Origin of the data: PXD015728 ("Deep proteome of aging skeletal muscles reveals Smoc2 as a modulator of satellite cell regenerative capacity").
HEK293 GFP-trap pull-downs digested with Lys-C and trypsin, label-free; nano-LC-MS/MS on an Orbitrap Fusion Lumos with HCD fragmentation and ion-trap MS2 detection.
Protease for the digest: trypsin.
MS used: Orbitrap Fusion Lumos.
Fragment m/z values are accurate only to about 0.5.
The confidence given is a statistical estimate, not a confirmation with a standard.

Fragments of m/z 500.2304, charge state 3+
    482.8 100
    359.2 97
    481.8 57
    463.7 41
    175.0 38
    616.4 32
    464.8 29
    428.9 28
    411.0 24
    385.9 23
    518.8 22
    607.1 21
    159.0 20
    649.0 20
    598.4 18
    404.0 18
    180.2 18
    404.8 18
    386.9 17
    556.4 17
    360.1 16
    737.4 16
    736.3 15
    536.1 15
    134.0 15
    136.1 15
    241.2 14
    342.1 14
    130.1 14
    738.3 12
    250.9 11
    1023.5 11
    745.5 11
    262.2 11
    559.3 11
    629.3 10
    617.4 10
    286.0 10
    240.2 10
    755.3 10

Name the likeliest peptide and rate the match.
{"EEHTQEEGTVPSR": "high, 99%"}

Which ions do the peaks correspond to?
y1 175.0
y3++ 180.2
b2-H2O 241.2
y2 262.2
y3-NH3 342.1
y3 359.2
y3 iso1 360.1
y8-H2O++ 428.9
y5 559.3
y6 616.4
y6 iso1 617.4
b6-H2O 736.3
y7 745.5
b9-H2O 1023.5

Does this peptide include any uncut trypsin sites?
Zero.

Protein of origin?
ETS translocation variant 3 (ETV3, P41162), residues 401 to 413.

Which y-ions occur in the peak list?
y1, y2, y3, y5, y6 and y7.

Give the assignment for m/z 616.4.
Assignment for m/z 616.4: y6, i.e. the last 6 residues (GTVPSR), charge 1+.